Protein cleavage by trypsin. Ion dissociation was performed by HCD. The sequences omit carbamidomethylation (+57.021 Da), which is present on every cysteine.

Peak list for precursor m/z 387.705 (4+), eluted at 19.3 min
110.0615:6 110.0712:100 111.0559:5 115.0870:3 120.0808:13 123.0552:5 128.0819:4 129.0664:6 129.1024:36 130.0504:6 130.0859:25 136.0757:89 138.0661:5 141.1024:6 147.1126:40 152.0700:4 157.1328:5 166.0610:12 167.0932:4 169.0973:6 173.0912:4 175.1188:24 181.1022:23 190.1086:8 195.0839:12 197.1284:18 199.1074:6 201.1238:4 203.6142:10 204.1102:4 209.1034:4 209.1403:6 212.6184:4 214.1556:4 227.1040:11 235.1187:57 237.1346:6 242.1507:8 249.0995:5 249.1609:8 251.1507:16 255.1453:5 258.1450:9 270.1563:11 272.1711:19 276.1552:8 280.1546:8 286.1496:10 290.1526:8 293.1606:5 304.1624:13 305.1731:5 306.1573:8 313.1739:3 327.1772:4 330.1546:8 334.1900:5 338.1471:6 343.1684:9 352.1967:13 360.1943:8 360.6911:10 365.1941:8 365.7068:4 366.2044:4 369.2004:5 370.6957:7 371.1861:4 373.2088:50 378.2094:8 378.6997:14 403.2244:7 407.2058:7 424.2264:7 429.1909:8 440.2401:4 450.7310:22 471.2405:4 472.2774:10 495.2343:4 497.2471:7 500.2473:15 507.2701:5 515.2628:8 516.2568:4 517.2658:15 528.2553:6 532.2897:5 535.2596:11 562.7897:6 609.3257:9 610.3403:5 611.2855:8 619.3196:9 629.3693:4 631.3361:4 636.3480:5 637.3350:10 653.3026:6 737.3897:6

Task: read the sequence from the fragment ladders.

Precursor m/z 387.705, charge 4+, neutral mass 1546.791 Da.

y ions in order from the C-terminus, measured from water plus a proton (19.018):
y1 147.1126: +128.0948 = K
y2 276.1552: +129.0426 = E
y3 373.2088: +97.0536 = P
y4 472.2774: +99.0686 = V
y5 609.3257: +137.0483 = H
y6 737.3897: +128.0640 = Q
Between the last y ion and the whole peptide (MH+): 810.41 = a stretch of undetermined residues

Start at 1.007 (a proton) and follow the b series from the N-terminus:
b2 235.1187: +234.1114 = a gap that may be A + Y, or F + S, or H + P (this step gives no order)
b3 306.1573: +71.0386 = A
b4 407.2058: +101.0485 = T
b5 535.2596: +128.0538 = Q

Joining the ladders at b 535.2596 and y 737.3897: 276.16 = a gap that may be L/I + Y (this step gives no order)

These steps get as far as [gap 234.1114]ATQ[gap 276.16]QHVPEK, leaving the gaps open.

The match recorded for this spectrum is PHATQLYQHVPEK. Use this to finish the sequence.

234.1114: PH, 234.112 by calculation
276.16: LY, 276.147 by calculation
Total: 1546.789 Da calculated, 1546.791 Da from the precursor.

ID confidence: 0.99
Fragment annotation: imm H = 110.0712, y(1)-H2O = 129.1024, y(1)-NH3 = 130.0859, imm Y = 136.0757, y(1) = 147.1126, internal AT = 173.0912, internal VP = 197.1284, internal PE-CO = 199.1074, internal HA = 209.1034, internal HV-CO = 209.1403, internal QL-CO = 214.1556, internal PE = 227.1040, b(2) = 235.1187, internal HV = 237.1346, internal QL = 242.1507, y(2)-H2O = 258.1450, y(2) = 276.1552, y(5)++ = 305.1731, b(3) = 306.1573, internal HVP = 334.1900, y(6)-H2O++ = 360.1943, y(6)-NH3++ = 360.6911, internal QHV = 365.1941, y(6)++ = 369.2004, y(3) = 373.2088, b(4) = 407.2058, internal YQH = 429.1909, y(7)++ = 450.7310, y(4) = 472.2774, y(8)++ = 507.2701, internal YQHV = 528.2553, b(5) = 535.2596, y(9)-NH3++ = 562.7897, y(5) = 609.3257, y(6) = 737.3897